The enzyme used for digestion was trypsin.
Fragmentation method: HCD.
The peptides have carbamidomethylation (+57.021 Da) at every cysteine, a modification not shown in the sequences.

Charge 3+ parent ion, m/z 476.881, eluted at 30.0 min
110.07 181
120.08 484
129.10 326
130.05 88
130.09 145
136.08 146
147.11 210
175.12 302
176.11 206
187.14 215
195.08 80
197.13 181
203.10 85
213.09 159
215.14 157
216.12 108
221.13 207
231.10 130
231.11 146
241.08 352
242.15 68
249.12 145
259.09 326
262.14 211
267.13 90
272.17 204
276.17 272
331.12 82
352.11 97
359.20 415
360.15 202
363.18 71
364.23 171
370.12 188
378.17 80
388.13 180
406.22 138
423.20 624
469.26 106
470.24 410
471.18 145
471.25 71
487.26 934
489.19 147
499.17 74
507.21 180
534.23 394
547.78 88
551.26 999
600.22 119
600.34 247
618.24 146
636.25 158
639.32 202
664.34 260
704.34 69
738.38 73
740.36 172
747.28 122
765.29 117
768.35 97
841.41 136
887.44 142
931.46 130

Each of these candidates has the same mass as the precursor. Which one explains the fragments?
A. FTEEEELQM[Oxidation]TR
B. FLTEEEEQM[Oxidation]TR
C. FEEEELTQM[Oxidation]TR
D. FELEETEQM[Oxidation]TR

Candidate A.

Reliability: confident
Assigned peaks: [(120.08, "imm F"), (175.12, "y1"), (203.10, "y3-H2O++"), (221.13, "a2"), (231.11, "b2-H2O"), (249.12, "b2"), (267.13, "y4-H2O++"), (276.17, "y2"), (359.20, "y3-CH4SO"), (370.12, "int EEE-H2O"), (378.17, "b3"), (388.13, "int EEE"), (423.20, "y3"), (487.26, "y4-CH4SO"), (489.19, "b4-H2O"), (507.21, "b4"), (534.23, "y4-NH3"), (551.26, "y4"), (600.34, "y5-CH4SO"), (618.24, "b5-H2O"), (636.25, "b5"), (664.34, "y5"), (747.28, "b6-H2O"), (765.29, "b6")]